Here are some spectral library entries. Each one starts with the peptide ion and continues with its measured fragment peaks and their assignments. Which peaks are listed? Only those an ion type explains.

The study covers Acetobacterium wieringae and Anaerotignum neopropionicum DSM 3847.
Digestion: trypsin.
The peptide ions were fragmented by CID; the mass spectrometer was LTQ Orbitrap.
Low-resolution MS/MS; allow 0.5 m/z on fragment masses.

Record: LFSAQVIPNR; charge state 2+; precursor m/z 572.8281
261.16	7	b2+
289.31	2	y2+
330.29	2	b3-H2O+
348.33	3	b3+
368.31	4	y3-H2O+
386.31	100	y3+
499.34	47	y4+
547.28	9	b5+
563.82	45	p-H2O++
598.52	26	y5+
646.26	21	b6+
726.64	20	y6+
759.53	45	b7+
797.47	7	y7+
867.50	2	y8-NH3+
884.58	32	y8+
Match confidence: very strong

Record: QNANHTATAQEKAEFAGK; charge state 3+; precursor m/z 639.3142
422.37	13	y4+
539.88	29	y10++
622.01	100	y6+
625.97	18	y12++
633.47	51	p-H2O+++
676.27	40	y13++
744.97	26	y14++
801.95	39	y15++
879.65	40	y8+
1250.65	30	y12+
Match confidence: very strong

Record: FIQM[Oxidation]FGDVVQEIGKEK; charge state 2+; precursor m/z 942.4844
461.48	49	y4+
574.17	27	y5+
703.54	27	y6+
748.50	18	y13++
803.44	72	y14-H2O++
812.64	30	y14++
814.48	21	y7-NH3+
831.48	46	y7+
855.24	32	b7+
930.57	47	y8+
933.65	58	p-H2O++
954.51	14	b8+
1029.73	75	y9+
1053.36	17	b9+
1144.63	25	y10+
1181.56	19	b10+
1201.64	100	y11+
1202.80	36	y11+ iso1
1423.75	24	b12+
Match confidence: very strong

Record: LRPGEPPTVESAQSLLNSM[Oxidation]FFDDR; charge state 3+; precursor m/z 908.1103
290.26	4	y2+
405.30	6	y3+
552.43	9	y4+
618.03	5	b12++
682.01	22	b13++
699.45	15	y5+
716.80	8	b14-H2O++ or b14-NH3++
725.50	15	b14++
773.23	24	b15-H2O++
782.16	63	b15++
829.49	10	b16-H2O++ or y6-NH3+
838.67	100	b16++
846.41	14	y6+
895.75	43	b17++
933.44	22	y7+
934.50	4	y7+ iso1
939.20	11	b18++
947.60	4	b9+
1012.52	23	b19++
1029.51	8	y8-H2O+
1030.45	12	y8-NH3+
1031.56	4	y8-NH3+ iso1
1047.35	48	y8+
1048.40	12	y8+ iso1
1085.86	16	y19++
1143.52	17	y9-NH3+
1144.63	4	y9-NH3+ iso1
1159.84	45	b21++
1163.48	3	b11+
1217.48	25	b22++
1227.27	10	y22++
1234.69	4	b12+
1273.62	4	y10+
1274.85	10	b23++
1360.41	9	y11+
1362.81	4	b13+
Match confidence: very strong

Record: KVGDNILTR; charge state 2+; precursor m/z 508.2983
174.98	2	y1+
211.09	3	b2-NH3+
228.18	3	b2+
276.14	3	y2+
400.28	8	b4+
444.19	2	y8++
499.66	54	p-H2O++
609.31	5	b6-H2O+
616.37	34	y5+
731.40	6	y6+
788.43	100	y7+
789.58	10	y7+ iso1
841.45	4	b8+
887.57	58	y8+
888.75	3	y8+ iso1
Match confidence: very strong